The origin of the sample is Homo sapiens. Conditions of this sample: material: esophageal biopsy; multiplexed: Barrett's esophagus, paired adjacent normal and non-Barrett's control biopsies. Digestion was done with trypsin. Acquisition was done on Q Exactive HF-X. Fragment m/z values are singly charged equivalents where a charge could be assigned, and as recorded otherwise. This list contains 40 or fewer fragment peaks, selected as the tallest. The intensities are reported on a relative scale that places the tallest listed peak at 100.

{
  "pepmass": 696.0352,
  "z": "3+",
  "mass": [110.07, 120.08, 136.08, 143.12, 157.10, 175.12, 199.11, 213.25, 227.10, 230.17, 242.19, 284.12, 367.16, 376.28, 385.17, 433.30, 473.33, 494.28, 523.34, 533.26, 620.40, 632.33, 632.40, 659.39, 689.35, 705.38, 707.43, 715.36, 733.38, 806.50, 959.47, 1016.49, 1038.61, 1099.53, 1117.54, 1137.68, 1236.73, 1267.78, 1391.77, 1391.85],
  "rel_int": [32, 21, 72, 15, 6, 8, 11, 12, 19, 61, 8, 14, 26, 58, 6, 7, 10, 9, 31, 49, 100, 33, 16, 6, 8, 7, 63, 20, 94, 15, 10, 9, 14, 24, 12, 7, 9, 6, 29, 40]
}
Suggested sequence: [+229.1629]-MGDVTPEGTYVSPFK[+229.1629]
Confidence in the match: 0.99
Alternative assignments: none close
PTMs: a TMT 6/10/11-plex tag on the N-terminus and a TMT 6/10/11-plex tag on K15 | Elemental formula: C89[13C]8H150N18[15N]2O28S | Error: -1.0 ppm | Matched intensity: 73% | Cleavages seen: 11 of 14 | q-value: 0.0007 | Protein: Peroxisomal acyl-coenzyme A oxidase 3 (ACOX3, O15254) | Position in protein: 277-291 | Taxon: Homo sapiens | Stretches of unproven order: M1-D3, P6-E7
Fragment ions:
imm(F) 120.08
imm(Y) 136.08
TP internal 199.11
PE internal 227.10
whole tag 230.17
PEG internal 284.12
y1 376.28
TPEG internal 385.17
y2 523.34
b3 533.26
y3 620.40
b4 632.33
a5 705.38
y4 707.43
b5-18 715.36
b5 733.38
y5 806.50
b7 959.47
b8 1016.49
b9-18 1099.53
b9 1117.54